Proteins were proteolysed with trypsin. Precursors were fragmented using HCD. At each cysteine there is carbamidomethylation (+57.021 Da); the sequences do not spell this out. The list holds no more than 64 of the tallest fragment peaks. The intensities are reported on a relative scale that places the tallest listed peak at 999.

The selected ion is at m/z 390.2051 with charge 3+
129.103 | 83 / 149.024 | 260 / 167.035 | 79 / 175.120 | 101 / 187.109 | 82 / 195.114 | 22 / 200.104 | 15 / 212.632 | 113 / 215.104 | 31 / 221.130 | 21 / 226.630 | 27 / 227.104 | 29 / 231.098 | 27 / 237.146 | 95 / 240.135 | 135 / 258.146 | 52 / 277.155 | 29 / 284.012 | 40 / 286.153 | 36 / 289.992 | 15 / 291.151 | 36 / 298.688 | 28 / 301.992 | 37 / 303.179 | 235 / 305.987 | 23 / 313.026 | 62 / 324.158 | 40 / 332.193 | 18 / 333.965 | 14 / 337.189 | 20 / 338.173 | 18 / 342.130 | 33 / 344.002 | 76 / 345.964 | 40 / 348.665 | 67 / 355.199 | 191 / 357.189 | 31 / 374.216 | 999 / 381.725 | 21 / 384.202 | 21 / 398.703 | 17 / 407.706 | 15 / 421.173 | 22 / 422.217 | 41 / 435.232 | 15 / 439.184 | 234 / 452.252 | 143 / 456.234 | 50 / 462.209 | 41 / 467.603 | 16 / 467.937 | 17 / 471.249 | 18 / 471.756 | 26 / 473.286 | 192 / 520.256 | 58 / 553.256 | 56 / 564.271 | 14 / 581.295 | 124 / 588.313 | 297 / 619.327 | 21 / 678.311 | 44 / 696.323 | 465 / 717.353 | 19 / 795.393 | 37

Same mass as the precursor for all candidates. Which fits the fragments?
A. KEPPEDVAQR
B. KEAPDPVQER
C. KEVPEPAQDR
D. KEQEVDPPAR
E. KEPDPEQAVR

Answer: A

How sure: very high, 99%
Fragment matches: 175.12 (y1 +R); 303.18 (y2 +Q); 374.22 (y3 +A); 473.29 (y4 +V); 237.15 (y4^2); 588.31 (y5 +D); 717.35 (y6 +E); 407.71 (y7^2 +P); 456.23 (y8^2 +P); 258.15 (b2 +KE); 355.20 (b3 +P); 452.25 (b4 +P); 226.63 (b4^2); 581.30 (b5 +E); 291.15 (b5^2); 696.32 (b6 +D); 348.67 (b6^2); 795.39 (b7 +V); 286.15 (y2-NH3); 357.19 (y3-NH3); 398.70 (y7-H2O^2); 240.14 (b2-H2O); 337.19 (b3-H2O); 338.17 (b3-NH3); 564.27 (b5-NH3); 678.31 (b6-H2O); 384.20 (precursor-H2O^3); 187.11 (DV-CO internal); 195.11 (PP internal); 200.10 (AQ internal); 215.10 (DV internal); 227.10 (EP internal); 324.16 (EPP internal); 342.13 (PED internal); 439.18 (PPED internal)